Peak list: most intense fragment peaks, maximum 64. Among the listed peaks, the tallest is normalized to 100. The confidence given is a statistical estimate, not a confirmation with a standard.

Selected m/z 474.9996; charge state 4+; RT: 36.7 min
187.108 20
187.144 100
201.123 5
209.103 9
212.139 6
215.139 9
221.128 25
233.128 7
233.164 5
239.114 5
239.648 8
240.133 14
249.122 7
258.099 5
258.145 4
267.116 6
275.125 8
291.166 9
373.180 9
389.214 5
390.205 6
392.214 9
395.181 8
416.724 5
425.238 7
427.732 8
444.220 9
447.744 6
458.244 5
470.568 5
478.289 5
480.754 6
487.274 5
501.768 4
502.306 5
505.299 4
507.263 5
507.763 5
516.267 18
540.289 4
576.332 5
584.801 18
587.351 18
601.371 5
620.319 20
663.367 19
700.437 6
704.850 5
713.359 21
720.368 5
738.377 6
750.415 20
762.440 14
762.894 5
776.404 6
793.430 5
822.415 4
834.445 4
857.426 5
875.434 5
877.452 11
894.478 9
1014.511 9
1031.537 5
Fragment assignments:
478.289,y3
239.648,y3 2+
793.430,y6
894.478,y7
447.744,y7 2+
1031.537,y8
516.267,y8 2+
584.801,y9 2+
390.205,y9 3+
620.319,y10 2+
713.359,y11 2+
762.894,y12 2+
215.139,b2
776.404,y6-NH3
877.452,y7-NH3
1014.511,y8-NH3
507.263,y8-H2O 2+
507.763,y8-NH3 2+
704.850,y11-NH3 2+
187.144,a2
187.108,int. SV
201.123,int. TV
209.103,int. AH
239.114,int. HT
240.133,int. GTV-H2O
258.145,int. GTV
275.125,int. HH
395.181,int. WAH
Sequence: TIGTVWAHHTSVEFRR
ID confidence: very high
Calculated mass: 1895.9755 Da | Bond coverage: 9 of 15 | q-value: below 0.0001 | Order not fixed by the main ion series: T1-I2, G3-T4, S11-E13, F14-R16

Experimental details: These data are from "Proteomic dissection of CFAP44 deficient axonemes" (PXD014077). Sampled organism(s): Leishmania mexicana MHOM/GT/2001/U1103. The study asks how loss of the axonemal protein CFAP44 changes the protein composition of the Leishmania mexicana flagellar axoneme. Flagellar skeletons were purified from CFAP44 knockout promastigotes and the parental Cas9 T7 line and compared by label-free quantitative proteomics. Conditions of this sample: strain: MHOM/GT/2001/U1103 Cas9 T7; material: flagellar skeletons (axonemes) of promastigotes; genotype: parental (Cas9 T7); extract: detergent- and salt-insoluble flagellar skeleton fraction. For digestion, trypsin was used. Instrument used: Q Exactive. Fragmentation used: HCD.